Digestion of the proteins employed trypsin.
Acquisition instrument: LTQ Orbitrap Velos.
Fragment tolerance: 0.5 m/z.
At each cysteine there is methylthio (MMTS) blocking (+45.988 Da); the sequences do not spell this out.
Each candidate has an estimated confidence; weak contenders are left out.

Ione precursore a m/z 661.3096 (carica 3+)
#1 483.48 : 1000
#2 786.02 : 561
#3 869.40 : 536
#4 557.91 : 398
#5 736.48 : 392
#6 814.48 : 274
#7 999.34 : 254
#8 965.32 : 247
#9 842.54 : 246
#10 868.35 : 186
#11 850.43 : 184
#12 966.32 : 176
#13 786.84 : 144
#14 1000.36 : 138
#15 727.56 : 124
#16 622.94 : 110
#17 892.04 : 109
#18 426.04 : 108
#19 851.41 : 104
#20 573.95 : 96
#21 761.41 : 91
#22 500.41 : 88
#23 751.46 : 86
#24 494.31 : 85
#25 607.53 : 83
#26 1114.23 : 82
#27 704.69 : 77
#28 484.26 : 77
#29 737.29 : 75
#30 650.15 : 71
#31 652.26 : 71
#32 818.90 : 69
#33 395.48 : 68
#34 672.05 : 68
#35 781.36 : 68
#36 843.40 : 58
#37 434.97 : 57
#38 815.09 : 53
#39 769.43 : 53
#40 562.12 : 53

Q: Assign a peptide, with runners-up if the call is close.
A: QAVIVEEVCPPVESYHH, probability 99%

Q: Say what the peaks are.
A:
y8 965.32
y8++ 483.48
y10++ +VC 607.53
y12++ +EE 736.48
y13++ +V 786.02
y14++ +I 842.54
y14+++ 562.12
y15++ +V 892.04
b7 769.43
b5-NH3 494.31
b9-H2O 999.34
b9-H2O++ 500.41
b10++ or y9++ 557.91
b8-H2O or y7-H2O 850.43
y7 or b8 868.35
y9 or b10 1114.23
y8 13C 966.32
b9-H2O 13C 1000.36

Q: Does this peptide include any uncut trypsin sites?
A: No, none.

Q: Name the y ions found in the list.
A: y8, y10, y12, y13, y14 and y15.